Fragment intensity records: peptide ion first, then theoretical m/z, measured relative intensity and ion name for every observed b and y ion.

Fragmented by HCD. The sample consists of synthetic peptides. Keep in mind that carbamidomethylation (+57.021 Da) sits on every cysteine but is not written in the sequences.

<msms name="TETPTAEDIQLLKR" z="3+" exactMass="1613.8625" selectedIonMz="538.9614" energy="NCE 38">
<data>
<ion mz="175.119" intensity="78" label="y1"/>
<ion mz="231.098" intensity="100" label="b2"/>
<ion mz="303.214" intensity="17" label="y2"/>
<ion mz="332.145" intensity="11" label="b3"/>
<ion mz="416.298" intensity="21" label="y3"/>
<ion mz="429.198" intensity="10" label="b4"/>
<ion mz="507.801" intensity="7" label="y8²⁺"/>
<ion mz="529.382" intensity="38" label="y4"/>
<ion mz="543.319" intensity="11" label="y9²⁺"/>
<ion mz="593.843" intensity="10" label="y10²⁺"/>
<ion mz="642.370" intensity="16" label="y11²⁺"/>
<ion mz="657.441" intensity="39" label="y5"/>
<ion mz="692.893" intensity="8" label="y12²⁺"/>
<ion mz="730.325" intensity="9" label="b7"/>
<ion mz="770.525" intensity="26" label="y6"/>
<ion mz="885.552" intensity="22" label="y7"/>
<ion mz="1014.594" intensity="23" label="y8"/>
<ion mz="1085.631" intensity="34" label="y9"/>
</data>
</msms>

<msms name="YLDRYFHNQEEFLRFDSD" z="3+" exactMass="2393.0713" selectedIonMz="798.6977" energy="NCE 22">
<data>
<ion mz="134.045" intensity="17" label="y1"/>
<ion mz="221.077" intensity="20" label="y2"/>
<ion mz="277.155" intensity="10" label="b2"/>
<ion mz="483.172" intensity="10" label="y4"/>
<ion mz="498.240" intensity="42" label="b7²⁺"/>
<ion mz="555.262" intensity="79" label="b8²⁺"/>
<ion mz="619.291" intensity="90" label="b9²⁺"/>
<ion mz="639.273" intensity="27" label="y5"/>
<ion mz="683.812" intensity="100" label="b10²⁺"/>
<ion mz="700.310" intensity="24" label="y11²⁺"/>
<ion mz="748.334" intensity="72" label="b11²⁺"/>
<ion mz="752.357" intensity="22" label="y6"/>
<ion mz="768.839" intensity="41" label="y12²⁺"/>
<ion mz="821.868" intensity="28" label="b12²⁺"/>
<ion mz="858.414" intensity="16" label="b6"/>
<ion mz="878.410" intensity="25" label="b13²⁺"/>
<ion mz="899.426" intensity="34" label="y7"/>
<ion mz="956.460" intensity="19" label="b14²⁺"/>
<ion mz="995.473" intensity="35" label="b7"/>
<ion mz="1028.468" intensity="40" label="y8"/>
<ion mz="1059.469" intensity="21" label="y16²⁺"/>
<ion mz="1087.508" intensity="18" label="b16²⁺"/>
<ion mz="1157.511" intensity="38" label="y9"/>
<ion mz="1285.570" intensity="20" label="y10"/>
<ion mz="1399.612" intensity="11" label="y11"/>
</data>
</msms>

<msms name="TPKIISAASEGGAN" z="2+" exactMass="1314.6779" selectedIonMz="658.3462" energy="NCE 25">
<data>
<ion mz="133.061" intensity="58" label="y1"/>
<ion mz="199.108" intensity="4" label="b2"/>
<ion mz="204.098" intensity="32" label="y2"/>
<ion mz="261.119" intensity="17" label="y3"/>
<ion mz="318.141" intensity="44" label="y4"/>
<ion mz="327.203" intensity="11" label="b3"/>
<ion mz="391.742" intensity="3" label="b8²⁺"/>
<ion mz="435.258" intensity="7" label="b9²⁺"/>
<ion mz="440.287" intensity="22" label="b4"/>
<ion mz="447.183" intensity="20" label="y5"/>
<ion mz="499.779" intensity="13" label="b10²⁺"/>
<ion mz="528.290" intensity="39" label="b11²⁺"/>
<ion mz="534.215" intensity="33" label="y6"/>
<ion mz="553.371" intensity="59" label="b5"/>
<ion mz="556.801" intensity="100" label="b12²⁺"/>
<ion mz="559.296" intensity="1" label="y12²⁺"/>
<ion mz="592.320" intensity="62" label="b13²⁺"/>
<ion mz="605.253" intensity="17" label="y7"/>
<ion mz="607.822" intensity="7" label="y13²⁺"/>
<ion mz="640.403" intensity="11" label="b6"/>
<ion mz="676.290" intensity="7" label="y8"/>
<ion mz="711.440" intensity="27" label="b7"/>
<ion mz="763.322" intensity="20" label="y9"/>
<ion mz="782.477" intensity="53" label="b8"/>
<ion mz="869.509" intensity="24" label="b9"/>
<ion mz="876.406" intensity="3" label="y10"/>
<ion mz="989.490" intensity="2" label="y11"/>
<ion mz="998.552" intensity="33" label="b10"/>
<ion mz="1055.573" intensity="17" label="b11"/>
<ion mz="1112.595" intensity="24" label="b12"/>
<ion mz="1117.585" intensity="2" label="y12"/>
<ion mz="1183.632" intensity="18" label="b13"/>
</data>
</msms>

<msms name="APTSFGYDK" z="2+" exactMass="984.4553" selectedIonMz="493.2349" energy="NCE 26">
<data>
<ion mz="147.113" intensity="4" label="y1"/>
<ion mz="169.097" intensity="15" label="b2"/>
<ion mz="262.140" intensity="4" label="y2"/>
<ion mz="270.145" intensity="4" label="b3"/>
<ion mz="315.150" intensity="1" label="y5²⁺"/>
<ion mz="357.177" intensity="1" label="b4"/>
<ion mz="358.666" intensity="1" label="y6²⁺"/>
<ion mz="409.190" intensity="2" label="y7²⁺"/>
<ion mz="425.203" intensity="2" label="y3"/>
<ion mz="457.716" intensity="100" label="y8²⁺"/>
<ion mz="482.225" intensity="10" label="y4"/>
<ion mz="504.245" intensity="1" label="b5"/>
<ion mz="561.267" intensity="1" label="b6"/>
<ion mz="629.293" intensity="13" label="y5"/>
<ion mz="716.325" intensity="28" label="y6"/>
<ion mz="817.373" intensity="53" label="y7"/>
<ion mz="839.357" intensity="1" label="b8"/>
<ion mz="914.425" intensity="9" label="y8"/>
</data>
</msms>

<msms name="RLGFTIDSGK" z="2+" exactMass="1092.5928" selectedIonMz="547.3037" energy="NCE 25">
<data>
<ion mz="147.113" intensity="14" label="y1"/>
<ion mz="204.134" intensity="15" label="y2"/>
<ion mz="270.192" intensity="1" label="b2"/>
<ion mz="291.166" intensity="100" label="y3"/>
<ion mz="327.214" intensity="1" label="b3"/>
<ion mz="344.711" intensity="1" label="b6²⁺"/>
<ion mz="402.224" intensity="1" label="b7²⁺"/>
<ion mz="406.193" intensity="10" label="y4"/>
<ion mz="445.740" intensity="1" label="b8²⁺"/>
<ion mz="474.282" intensity="3" label="b4"/>
<ion mz="519.277" intensity="4" label="y5"/>
<ion mz="575.330" intensity="4" label="b5"/>
<ion mz="620.325" intensity="2" label="y6"/>
<ion mz="688.414" intensity="9" label="b6"/>
<ion mz="767.393" intensity="1" label="y7"/>
<ion mz="803.441" intensity="73" label="b7"/>
<ion mz="824.415" intensity="2" label="y8"/>
<ion mz="890.473" intensity="11" label="b8"/>
<ion mz="937.499" intensity="3" label="y9"/>
<ion mz="947.495" intensity="15" label="b9"/>
</data>
</msms>

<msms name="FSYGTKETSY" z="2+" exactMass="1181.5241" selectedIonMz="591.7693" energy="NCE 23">
<data>
<ion mz="182.081" intensity="59" label="y1"/>
<ion mz="235.108" intensity="67" label="b2"/>
<ion mz="269.113" intensity="31" label="y2"/>
<ion mz="370.161" intensity="4" label="y3"/>
<ion mz="398.171" intensity="5" label="b3"/>
<ion mz="455.193" intensity="5" label="b4"/>
<ion mz="457.716" intensity="2" label="b8²⁺"/>
<ion mz="474.719" intensity="48" label="y8²⁺"/>
<ion mz="501.232" intensity="9" label="b9²⁺"/>
<ion mz="518.235" intensity="7" label="y9²⁺"/>
<ion mz="556.240" intensity="4" label="b5"/>
<ion mz="627.298" intensity="13" label="y5"/>
<ion mz="684.335" intensity="2" label="b6"/>
<ion mz="728.346" intensity="17" label="y6"/>
<ion mz="785.368" intensity="69" label="y7"/>
<ion mz="813.378" intensity="7" label="b7"/>
<ion mz="914.425" intensity="26" label="b8"/>
<ion mz="948.431" intensity="100" label="y8"/>
<ion mz="1001.457" intensity="42" label="b9"/>
<ion mz="1035.463" intensity="30" label="y9"/>
</data>
</msms>

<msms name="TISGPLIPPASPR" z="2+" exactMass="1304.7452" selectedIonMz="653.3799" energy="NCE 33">
<data>
<ion mz="175.119" intensity="1" label="y1"/>
<ion mz="215.139" intensity="10" label="b2"/>
<ion mz="272.172" intensity="2" label="y2"/>
<ion mz="302.171" intensity="2" label="b3"/>
<ion mz="312.677" intensity="4" label="y6²⁺"/>
<ion mz="359.193" intensity="2" label="b4"/>
<ion mz="359.204" intensity="2" label="y3"/>
<ion mz="369.219" intensity="1" label="y7²⁺"/>
<ion mz="430.241" intensity="1" label="y4"/>
<ion mz="456.245" intensity="1" label="b5"/>
<ion mz="474.287" intensity="1" label="y9²⁺"/>
<ion mz="527.294" intensity="3" label="y5"/>
<ion mz="569.329" intensity="2" label="b6"/>
<ion mz="624.346" intensity="100" label="y6"/>
<ion mz="682.413" intensity="1" label="b7"/>
<ion mz="737.430" intensity="6" label="y7"/>
<ion mz="850.515" intensity="2" label="y8"/>
<ion mz="947.556" intensity="7" label="b10"/>
<ion mz="947.567" intensity="7" label="y9"/>
<ion mz="1004.589" intensity="5" label="y10"/>
<ion mz="1091.621" intensity="16" label="y11"/>
</data>
</msms>

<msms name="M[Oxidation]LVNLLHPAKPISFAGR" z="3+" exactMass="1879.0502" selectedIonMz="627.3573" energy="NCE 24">
<data>
<ion mz="232.140" intensity="1" label="y2"/>
<ion mz="261.127" intensity="30" label="b2"/>
<ion mz="360.195" intensity="31" label="b3"/>
<ion mz="374.211" intensity="14" label="y7²⁺"/>
<ion mz="419.236" intensity="2" label="b7²⁺"/>
<ion mz="438.259" intensity="2" label="y8²⁺"/>
<ion mz="450.246" intensity="1" label="y4"/>
<ion mz="473.777" intensity="1" label="y9²⁺"/>
<ion mz="474.238" intensity="3" label="b4"/>
<ion mz="503.281" intensity="2" label="b9²⁺"/>
<ion mz="522.303" intensity="31" label="y10²⁺"/>
<ion mz="537.278" intensity="7" label="y5"/>
<ion mz="567.329" intensity="9" label="b10²⁺"/>
<ion mz="587.322" intensity="7" label="b5"/>
<ion mz="590.833" intensity="20" label="y11²⁺"/>
<ion mz="615.855" intensity="1" label="b11²⁺"/>
<ion mz="647.375" intensity="17" label="y12²⁺"/>
<ion mz="650.362" intensity="2" label="y6"/>
<ion mz="672.397" intensity="2" label="b12²⁺"/>
<ion mz="700.406" intensity="5" label="b6"/>
<ion mz="703.917" intensity="14" label="y13²⁺"/>
<ion mz="747.415" intensity="26" label="y7"/>
<ion mz="760.938" intensity="88" label="y14²⁺"/>
<ion mz="810.473" intensity="100" label="y15²⁺"/>
<ion mz="837.465" intensity="9" label="b7"/>
<ion mz="867.015" intensity="11" label="y16²⁺"/>
<ion mz="875.510" intensity="1" label="y8"/>
<ion mz="946.547" intensity="2" label="y9"/>
<ion mz="1005.555" intensity="1" label="b9"/>
<ion mz="1043.600" intensity="10" label="y10"/>
<ion mz="1133.650" intensity="3" label="b10"/>
<ion mz="1180.659" intensity="1" label="y11"/>
</data>
</msms>

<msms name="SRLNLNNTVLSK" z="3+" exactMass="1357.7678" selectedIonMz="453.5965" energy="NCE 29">
<data>
<ion mz="147.113" intensity="14" label="y1"/>
<ion mz="223.652" intensity="1" label="y4²⁺"/>
<ion mz="234.145" intensity="39" label="y2"/>
<ion mz="236.137" intensity="4" label="b4²⁺"/>
<ion mz="244.140" intensity="8" label="b2"/>
<ion mz="274.176" intensity="1" label="y5²⁺"/>
<ion mz="292.679" intensity="3" label="b5²⁺"/>
<ion mz="331.198" intensity="1" label="y6²⁺"/>
<ion mz="347.229" intensity="47" label="y3"/>
<ion mz="349.701" intensity="2" label="b6²⁺"/>
<ion mz="357.224" intensity="7" label="b3"/>
<ion mz="388.219" intensity="1" label="y7²⁺"/>
<ion mz="406.722" intensity="4" label="b7²⁺"/>
<ion mz="444.761" intensity="1" label="y8²⁺"/>
<ion mz="446.297" intensity="35" label="y4"/>
<ion mz="457.246" intensity="5" label="b8²⁺"/>
<ion mz="471.267" intensity="100" label="b4"/>
<ion mz="547.345" intensity="23" label="y5"/>
<ion mz="584.352" intensity="42" label="b5"/>
<ion mz="661.388" intensity="32" label="y6"/>
<ion mz="698.394" intensity="25" label="b6"/>
<ion mz="775.431" intensity="12" label="y7"/>
<ion mz="812.437" intensity="8" label="b7"/>
<ion mz="913.485" intensity="3" label="b8"/>
<ion mz="1012.553" intensity="1" label="b9"/>
</data>
</msms>